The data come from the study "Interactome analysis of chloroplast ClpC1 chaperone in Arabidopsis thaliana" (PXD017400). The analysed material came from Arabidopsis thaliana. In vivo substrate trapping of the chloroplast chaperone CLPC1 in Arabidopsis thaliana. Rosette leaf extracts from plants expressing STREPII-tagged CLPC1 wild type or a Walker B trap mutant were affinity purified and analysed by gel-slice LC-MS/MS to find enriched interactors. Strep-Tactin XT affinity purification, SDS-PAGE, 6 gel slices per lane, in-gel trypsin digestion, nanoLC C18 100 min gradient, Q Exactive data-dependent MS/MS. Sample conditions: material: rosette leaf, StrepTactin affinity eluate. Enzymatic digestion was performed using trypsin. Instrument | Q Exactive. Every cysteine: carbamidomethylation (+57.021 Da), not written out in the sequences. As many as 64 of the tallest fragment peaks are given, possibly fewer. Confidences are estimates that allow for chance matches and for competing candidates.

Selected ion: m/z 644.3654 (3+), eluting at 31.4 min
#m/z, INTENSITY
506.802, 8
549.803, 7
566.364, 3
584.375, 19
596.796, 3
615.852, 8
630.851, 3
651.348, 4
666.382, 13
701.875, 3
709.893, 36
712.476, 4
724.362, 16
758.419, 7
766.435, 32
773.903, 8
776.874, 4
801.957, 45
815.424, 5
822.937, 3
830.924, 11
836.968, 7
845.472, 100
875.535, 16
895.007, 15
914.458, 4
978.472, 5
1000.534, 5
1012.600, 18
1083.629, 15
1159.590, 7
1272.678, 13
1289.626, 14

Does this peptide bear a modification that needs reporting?
No.

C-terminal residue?
It is lysine (K).

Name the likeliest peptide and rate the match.
AAVSALSTFAHYKPNLIK (99%)

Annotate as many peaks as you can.
- 506.802: y8^2
- 584.375: y5
- 615.852: y10^2
- 666.382: y11^2
- 709.893: y12^2
- 712.476: y6
- 766.435: y13^2
- 801.957: y14^2
- 836.968: y15-NH3^2
- 845.472: y15^2
- 875.535: y7
- 895.007: y16^2
- 1012.600: y8
- 1083.629: y9

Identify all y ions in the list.
y5, y6, y7, y8, y9, y10, y11, y12, y13, y14, y15 and y16.

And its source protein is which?
Cullin-associated NEDD8-dissociated protein 1 (CAND1, Q8L5Y6), residues 1025 to 1042 (other genes whose proteins hold it: 4).